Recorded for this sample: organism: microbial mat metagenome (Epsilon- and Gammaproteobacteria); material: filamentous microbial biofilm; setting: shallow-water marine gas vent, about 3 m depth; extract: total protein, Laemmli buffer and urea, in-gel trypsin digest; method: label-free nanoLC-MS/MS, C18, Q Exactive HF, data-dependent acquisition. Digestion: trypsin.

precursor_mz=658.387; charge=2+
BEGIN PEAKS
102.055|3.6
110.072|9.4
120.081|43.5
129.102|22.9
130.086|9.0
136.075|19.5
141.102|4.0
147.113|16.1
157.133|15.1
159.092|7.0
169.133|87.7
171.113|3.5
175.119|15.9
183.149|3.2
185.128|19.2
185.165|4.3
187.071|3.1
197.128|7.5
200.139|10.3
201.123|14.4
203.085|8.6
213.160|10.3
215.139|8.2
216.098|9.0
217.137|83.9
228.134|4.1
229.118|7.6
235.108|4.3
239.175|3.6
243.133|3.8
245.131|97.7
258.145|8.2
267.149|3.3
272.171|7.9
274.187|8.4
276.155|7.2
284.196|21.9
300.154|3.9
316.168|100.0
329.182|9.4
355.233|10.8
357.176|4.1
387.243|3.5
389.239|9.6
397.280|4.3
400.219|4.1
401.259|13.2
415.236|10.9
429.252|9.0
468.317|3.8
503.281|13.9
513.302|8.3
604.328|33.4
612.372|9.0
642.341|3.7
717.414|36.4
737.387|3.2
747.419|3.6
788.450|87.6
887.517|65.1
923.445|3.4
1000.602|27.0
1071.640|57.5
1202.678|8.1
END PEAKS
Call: LMALVALTNLEK, 99%
Modified residues: none; Theoretical neutral mass: 1314.7581 Da; Bonds covered: 11 of 11; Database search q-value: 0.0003; Precursor neutral mass: 1314.759 Da; Order taken from the database: none
Labelled peaks: 102.055 is immonium E | 129.102 is y1-H2O | 130.086 is y1-NH3 | 147.113 is y1 | 157.133 is int. AL-CO | 171.113 is int. VA | 185.128 is int. AL | 185.165 is int. LV-CO | 197.128 is int. LT-H2O | 200.139 is int. NL-CO | 203.085 is int. MA | 213.160 is int. LV | 215.139 is int. LT | 216.098 is int. TN | 217.137 is a2 | 228.134 is int. NL | 243.133 is int. LE | 245.131 is b2 | 258.145 is y2-H2O | 276.155 is y2 | 284.196 is int. ALV | 316.168 is b3 | 329.182 is int. LTN | 355.233 is int. ALVA | 357.176 is int. NLE | 389.239 is y3 | 397.280 is int. LVAL | 400.219 is int. ALTN | 401.259 is a4 | 415.236 is int. MALV | 429.252 is b4 | 503.281 is y4 | 604.328 is y5 | 717.414 is y6 | 788.450 is y7 | 887.517 is y8 | 1000.602 is y9 | 1071.640 is y10 | 1202.678 is y11